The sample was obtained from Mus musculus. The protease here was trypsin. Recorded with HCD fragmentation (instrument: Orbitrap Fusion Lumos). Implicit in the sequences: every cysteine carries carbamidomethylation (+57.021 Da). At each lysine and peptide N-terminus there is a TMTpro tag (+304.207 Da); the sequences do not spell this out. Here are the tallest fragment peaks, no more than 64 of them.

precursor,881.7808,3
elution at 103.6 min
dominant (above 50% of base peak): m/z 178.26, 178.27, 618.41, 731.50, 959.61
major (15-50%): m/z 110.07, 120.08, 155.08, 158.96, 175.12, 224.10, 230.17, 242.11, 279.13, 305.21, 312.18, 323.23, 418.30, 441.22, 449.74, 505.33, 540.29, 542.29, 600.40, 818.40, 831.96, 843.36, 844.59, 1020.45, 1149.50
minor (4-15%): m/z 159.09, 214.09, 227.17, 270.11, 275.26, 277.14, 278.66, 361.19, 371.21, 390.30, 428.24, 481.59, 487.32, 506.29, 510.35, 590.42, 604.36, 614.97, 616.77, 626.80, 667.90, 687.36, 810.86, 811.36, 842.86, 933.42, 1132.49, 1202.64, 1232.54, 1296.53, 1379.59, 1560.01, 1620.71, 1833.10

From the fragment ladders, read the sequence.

For precursor m/z 881.7808 and charge 3+: neutral mass 2642.321 Da.

y ions read from the C-terminal end; the starting point is water plus a proton (19.018):
y1 175.12: +156.10 = R
y2 312.18: +137.06 = H
y3 441.22: +129.04 = E
y4 540.29: +99.07 = V
y5 687.36: +147.07 = F
y6 818.40: +131.04 = M
y7 933.42: +115.02 = D
y8 1020.45: +87.03 = S
y9 1149.50: +129.05 = E
y10 1296.53: +147.03 = M(+15.99)
Last y ion to MH+: 1346.80 = a gap, not read here

b series, N-terminal end first, starting from the mass of a proton (1.007):
b1 418.30: +417.29 = L/I with the terminal +304.21
b2 505.33: +87.03 = S
b3 618.41: +113.08 = L/I
b4 731.50: +113.09 = L/I
b5 844.59: +113.09 = L/I
b6 959.61: +115.02 = D

From b 959.61, y 1296.53 and the neutral mass: 388.20 = a gap, not read here

These steps get as far as LSLLLD(388.20 Da)M[Oxidation]ESDMFVEHR, leaving the gaps open. Each L may be isoleucine.

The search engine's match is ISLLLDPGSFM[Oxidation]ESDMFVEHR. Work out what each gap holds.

The gap of 388.20 is PGSF, calculated 388.175.
The whole peptide comes to 2642.305 Da, against 2642.321 measured.

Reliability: firm, 99%
Peak labels:
175.12,y1
312.18,y2
441.22,y3
540.29,y4
687.36,y5
818.40,y6
933.42,y7
1020.45,y8
1149.50,y9
1296.53,y10
842.86,y14^2+
418.30,b1
505.33,b2
618.41,b3
731.50,b4
844.59,b5
959.61,b6
1232.54,y10-CH4SO
1620.71,y14-CH4SO
810.86,y14-CH4SO^2+
487.32,b2-H2O
600.40,b3-H2O
390.30,a1
590.42,a3
155.08,PG internal
224.10,PGS-H2O internal
227.17,LL internal
242.11,PGS internal
270.11,DPG internal
110.07,imm(H)
120.08,imm(F)
305.21,intact tag
811.36,y14-CH4SO^2+ isotope